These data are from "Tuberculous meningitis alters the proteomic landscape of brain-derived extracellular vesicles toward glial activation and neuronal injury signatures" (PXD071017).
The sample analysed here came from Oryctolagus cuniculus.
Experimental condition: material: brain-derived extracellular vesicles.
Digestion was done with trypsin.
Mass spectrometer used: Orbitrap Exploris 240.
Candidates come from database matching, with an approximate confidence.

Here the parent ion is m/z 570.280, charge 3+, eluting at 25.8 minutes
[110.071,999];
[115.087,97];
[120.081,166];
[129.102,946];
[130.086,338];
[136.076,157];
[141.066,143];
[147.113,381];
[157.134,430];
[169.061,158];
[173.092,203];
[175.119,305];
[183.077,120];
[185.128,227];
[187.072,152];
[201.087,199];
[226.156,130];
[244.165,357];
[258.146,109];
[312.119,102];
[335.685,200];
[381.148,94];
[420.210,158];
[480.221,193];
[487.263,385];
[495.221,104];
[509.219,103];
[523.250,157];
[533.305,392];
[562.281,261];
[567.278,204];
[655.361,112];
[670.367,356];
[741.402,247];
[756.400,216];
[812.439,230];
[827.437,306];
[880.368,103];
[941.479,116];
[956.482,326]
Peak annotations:
110.071,imm(H)
175.119,y1
381.148,b3
480.221,b4
487.263,y4
495.221,b9-H2O^2
Best candidate: HQDVPSLDDSKPSQR
Reliability: fairly high
Modifications: none; Elemental formula: C70H113N23O27; Calculated mass: 1707.8176 Da; Explained intensity: 21%; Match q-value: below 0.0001; Taxon: Oryctolagus cuniculus; Observed mass: 1707.818 Da; Stretches of unproven order: H1-D3, P5-K11, P12-Q14